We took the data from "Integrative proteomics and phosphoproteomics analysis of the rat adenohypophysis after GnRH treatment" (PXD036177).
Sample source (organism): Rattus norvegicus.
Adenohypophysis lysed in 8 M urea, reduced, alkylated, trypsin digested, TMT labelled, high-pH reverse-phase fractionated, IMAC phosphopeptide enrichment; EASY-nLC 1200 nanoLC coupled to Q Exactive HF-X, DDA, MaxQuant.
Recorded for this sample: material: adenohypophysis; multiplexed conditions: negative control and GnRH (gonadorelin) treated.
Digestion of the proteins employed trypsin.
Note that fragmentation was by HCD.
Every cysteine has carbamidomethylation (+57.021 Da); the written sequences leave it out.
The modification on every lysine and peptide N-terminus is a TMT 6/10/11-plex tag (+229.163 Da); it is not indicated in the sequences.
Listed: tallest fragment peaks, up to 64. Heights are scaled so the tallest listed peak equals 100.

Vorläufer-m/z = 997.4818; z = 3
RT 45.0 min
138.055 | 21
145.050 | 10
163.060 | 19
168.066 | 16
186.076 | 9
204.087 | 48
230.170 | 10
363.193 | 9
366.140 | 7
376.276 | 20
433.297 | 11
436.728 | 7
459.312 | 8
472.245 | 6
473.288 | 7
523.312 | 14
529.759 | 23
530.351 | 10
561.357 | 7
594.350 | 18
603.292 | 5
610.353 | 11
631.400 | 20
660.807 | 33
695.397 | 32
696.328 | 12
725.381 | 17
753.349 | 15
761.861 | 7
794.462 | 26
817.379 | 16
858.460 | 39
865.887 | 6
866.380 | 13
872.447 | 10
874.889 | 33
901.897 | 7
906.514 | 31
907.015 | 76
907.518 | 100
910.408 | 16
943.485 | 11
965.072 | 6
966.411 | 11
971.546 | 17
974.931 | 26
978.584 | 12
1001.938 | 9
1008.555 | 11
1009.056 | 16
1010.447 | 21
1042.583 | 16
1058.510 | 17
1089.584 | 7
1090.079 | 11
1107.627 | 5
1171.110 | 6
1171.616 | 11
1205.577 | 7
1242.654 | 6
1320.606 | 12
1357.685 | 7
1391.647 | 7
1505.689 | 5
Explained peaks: 376.276 = y1 +K, 523.312 = y2 +M[+15.9949], 594.350 = y3 +A, 695.397 = y4 +T, 858.460 = y5 +Y, 971.546 = y6 +L, 1042.583 = y7 +A, 1171.616 = y8 +E, 1242.654 = y9 +A, 1357.685 = y10 +D, 473.288 = b3 +GSV, 610.353 = b4 +H, 725.381 = b5 +D, 363.193 = b5^2, 872.447 = b6 +F, 436.728 = b6^2, 943.485 = b7 +A, 472.245 = b7^2, 1058.510 = b8 +D, 529.759 = b8^2, 1205.577 = b9 +F, 603.292 = b9^2, 1320.606 = b10 +D, 660.807 = b10^2, 1391.647 = b11 +A, 696.328 = b11^2, 1505.689 = b12 +N, 753.349 = b12^2, 817.379 = b13^2 +Q, 874.889 = b14^2 +D, 910.408 = b15^2 +A, 974.931 = b16^2 +E, 1010.447 = b17^2 +A, 459.312 = y2-CH4SO, 530.351 = y3-CH4SO, 631.400 = y4-CH4SO, 794.462 = y5-CH4SO, 978.584 = y7-CH4SO, 1107.627 = y8-CH4SO, 865.887 = b14-H2O^2, 866.380 = b14-NH3^2, 901.897 = b15-NH3^2, 966.411 = b16-NH3^2, 1001.938 = b17-NH3^2, 230.170 = tag ion
Candidates: {"GSVHDFADFDANQDAEALYTAM[+15.9949]K": "99%"}
Molecular formula: C125[13C]8H198N30[15N]2O44S
Precursor error: +2.2 ppm
Backbone bonds with an ion: 20 of 22
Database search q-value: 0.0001
Order not fixed by the main ion series: G1-V3